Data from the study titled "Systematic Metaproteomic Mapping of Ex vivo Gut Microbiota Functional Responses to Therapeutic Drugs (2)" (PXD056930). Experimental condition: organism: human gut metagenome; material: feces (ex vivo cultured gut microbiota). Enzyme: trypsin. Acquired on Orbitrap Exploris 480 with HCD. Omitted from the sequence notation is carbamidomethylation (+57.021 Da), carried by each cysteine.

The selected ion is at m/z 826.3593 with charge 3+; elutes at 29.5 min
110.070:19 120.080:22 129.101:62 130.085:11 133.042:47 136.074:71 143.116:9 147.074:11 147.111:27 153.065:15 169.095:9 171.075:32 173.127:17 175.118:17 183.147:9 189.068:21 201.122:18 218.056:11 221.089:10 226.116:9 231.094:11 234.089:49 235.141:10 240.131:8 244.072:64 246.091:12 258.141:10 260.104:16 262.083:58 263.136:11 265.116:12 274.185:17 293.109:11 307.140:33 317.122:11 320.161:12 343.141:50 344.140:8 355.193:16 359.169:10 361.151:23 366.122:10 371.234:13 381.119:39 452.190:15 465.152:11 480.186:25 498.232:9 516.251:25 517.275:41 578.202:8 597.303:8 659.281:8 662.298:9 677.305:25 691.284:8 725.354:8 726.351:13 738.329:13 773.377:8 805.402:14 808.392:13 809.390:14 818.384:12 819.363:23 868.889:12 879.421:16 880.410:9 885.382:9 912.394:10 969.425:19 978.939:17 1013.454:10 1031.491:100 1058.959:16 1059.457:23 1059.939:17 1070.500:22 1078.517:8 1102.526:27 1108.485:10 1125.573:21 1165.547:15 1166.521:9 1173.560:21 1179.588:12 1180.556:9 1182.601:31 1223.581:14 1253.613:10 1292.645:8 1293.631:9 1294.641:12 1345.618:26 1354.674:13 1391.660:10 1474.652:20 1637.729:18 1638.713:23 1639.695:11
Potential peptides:
1) CTVCGYVYEGDAAPEKCPLCK [0.99]
Modifications: only the fixed ones
Bond coverage: 16 of 20
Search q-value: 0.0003
Interpreted peaks:
y1-H2O: 129.10
y1-NH3: 130.09
a1: 133.04
imm Y: 136.07
y1: 147.11
int(AP): 169.10
int(TV-CO): 173.13
int(TV): 201.12
int(CG): 218.06
int(GY): 221.09
a2: 234.09
int(YV-CO): 235.14
int(AAP): 240.13
b2-H2O: 244.07
int(EK): 258.14
int(VC): 260.10
b2: 262.08
int(YV): 263.14
int(YE-CO): 265.12
int(YE): 293.11
y2: 307.14
int(VCG): 317.12
b3-H2O: 343.14
int(PEK): 355.19
b3: 361.15
int(CGY): 381.12
int(VCGY): 480.19
y8 2+: 516.25
y4: 517.28
b5: 578.20
y5: 677.31
int(PEKCPL): 725.35
y6: 805.40
y14 2+: 819.36
y15 2+: 868.89
y17 2+: 978.94
y8: 1031.49
y18 2+: 1058.96
y18 2+ M+1: 1059.46
y9: 1102.53
y19 2+: 1108.49
y10: 1173.56
y12: 1345.62
y13: 1474.65
y14: 1637.73